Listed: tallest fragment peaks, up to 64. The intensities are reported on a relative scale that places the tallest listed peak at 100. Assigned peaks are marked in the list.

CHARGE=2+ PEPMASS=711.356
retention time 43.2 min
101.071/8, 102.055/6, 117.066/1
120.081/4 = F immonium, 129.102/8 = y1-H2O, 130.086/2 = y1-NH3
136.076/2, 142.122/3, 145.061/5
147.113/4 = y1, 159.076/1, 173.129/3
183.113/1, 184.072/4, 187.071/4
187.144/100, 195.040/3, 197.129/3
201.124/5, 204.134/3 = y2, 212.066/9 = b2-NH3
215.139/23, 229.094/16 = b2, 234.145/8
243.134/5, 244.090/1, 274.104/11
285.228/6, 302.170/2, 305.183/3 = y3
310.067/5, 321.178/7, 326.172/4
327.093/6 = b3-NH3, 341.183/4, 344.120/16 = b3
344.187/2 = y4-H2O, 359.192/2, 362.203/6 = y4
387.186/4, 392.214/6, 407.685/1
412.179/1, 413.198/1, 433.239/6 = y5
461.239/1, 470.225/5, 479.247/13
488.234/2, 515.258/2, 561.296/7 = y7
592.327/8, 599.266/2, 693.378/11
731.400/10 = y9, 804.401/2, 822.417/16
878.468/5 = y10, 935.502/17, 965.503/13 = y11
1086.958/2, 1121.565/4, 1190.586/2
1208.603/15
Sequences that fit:
- NNDISFGLGAAGTGK (firm, 99%)
Molecular formula: C60H96N18O22 | Cleavages seen: 11 of 14 | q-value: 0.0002 | Observed mass: 1420.697 Da | Stretches of unproven order: G7-L8, G9-A10
Probable co-eluting peptide: TLSGEIETLSASSK, charge 2, m/z 711.87; its peaks: 215.139 b2 | 234.145 y2 | 302.170 b3 | 321.178 y3 | 359.192 b4 | 392.214 y4 | 479.247 y5 | 488.234 b5 | 592.327 y6 | 693.378 y7 | 822.417 y8 | 935.502 y9 | 1121.565 y11 | 1208.603 y12

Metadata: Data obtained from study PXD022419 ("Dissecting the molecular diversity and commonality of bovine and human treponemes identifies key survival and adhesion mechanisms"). Conditions of this sample: organism: Treponema pedis; material: cell pellet. The protease here was trypsin. Mass spectrometer: Q Exactive.